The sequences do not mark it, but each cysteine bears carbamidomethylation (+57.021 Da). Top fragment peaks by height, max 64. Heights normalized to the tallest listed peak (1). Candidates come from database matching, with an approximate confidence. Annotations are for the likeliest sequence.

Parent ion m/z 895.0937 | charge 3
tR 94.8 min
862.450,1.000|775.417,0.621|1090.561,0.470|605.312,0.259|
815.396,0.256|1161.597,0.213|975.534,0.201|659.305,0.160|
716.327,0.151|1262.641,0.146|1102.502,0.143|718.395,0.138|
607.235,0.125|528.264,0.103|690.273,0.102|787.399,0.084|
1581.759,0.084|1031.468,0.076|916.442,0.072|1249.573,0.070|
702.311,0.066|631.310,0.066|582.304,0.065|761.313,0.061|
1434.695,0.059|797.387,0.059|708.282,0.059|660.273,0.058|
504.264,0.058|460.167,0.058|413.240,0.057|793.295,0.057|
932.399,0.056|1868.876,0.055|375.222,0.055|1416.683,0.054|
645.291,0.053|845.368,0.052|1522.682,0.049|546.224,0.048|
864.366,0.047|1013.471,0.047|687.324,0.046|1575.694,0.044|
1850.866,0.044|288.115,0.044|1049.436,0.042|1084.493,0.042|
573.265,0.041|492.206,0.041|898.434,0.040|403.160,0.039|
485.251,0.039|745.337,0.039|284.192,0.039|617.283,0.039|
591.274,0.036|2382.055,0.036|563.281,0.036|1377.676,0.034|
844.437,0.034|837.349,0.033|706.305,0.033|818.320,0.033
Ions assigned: 375.222 -> y3 +EVK | 504.264 -> y4 +E | 605.312 -> y5 +T | 718.395 -> y6 +L | 775.417 -> y7 +G | 862.450 -> y8 +S | 975.534 -> y9 +L | 1090.561 -> y10 +D | 1161.597 -> y11 +A | 1262.641 -> y12 +T | 1377.676 -> y13 +D | 1434.695 -> y14 +G | 1581.759 -> y15 +F | 1868.876 -> y18 +TDA | 284.192 -> b3 +GIL | 413.240 -> b4 +E | 528.264 -> b5 +D | 659.305 -> b6 +M | 716.327 -> b7 +G | 815.396 -> b8 +V | 916.442 -> b9 +T | 1031.468 -> b10 +D | 1102.502 -> b11 +A | 1249.573 -> b12 +F | 1522.682 -> b15 +GDT | 844.437 -> y8-H2O | 1416.683 -> y14-H2O | 1850.866 -> y18-H2O | 2382.055 -> y23-H2O | 797.387 -> b8-H2O | 898.434 -> b9-H2O | 1084.493 -> b11-H2O | 1575.694 -> b16-H2O | 631.310 -> a6 | 787.399 -> a8
Best hit: GILEDMGVTDAFGDTADLSGLTEEVK, 99%
Chemical formula: C114H183N27O45S
Mass error: +0.4 ppm
Explained intensity: 77%
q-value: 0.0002
Order not fixed by the main ion series: G1-L3, E24-K26

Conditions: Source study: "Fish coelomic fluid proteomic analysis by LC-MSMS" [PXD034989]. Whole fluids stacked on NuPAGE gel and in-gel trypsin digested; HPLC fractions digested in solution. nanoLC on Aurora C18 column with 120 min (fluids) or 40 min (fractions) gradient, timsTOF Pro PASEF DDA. Protease used: trypsin. Mass spectrometer: timsTOF Pro.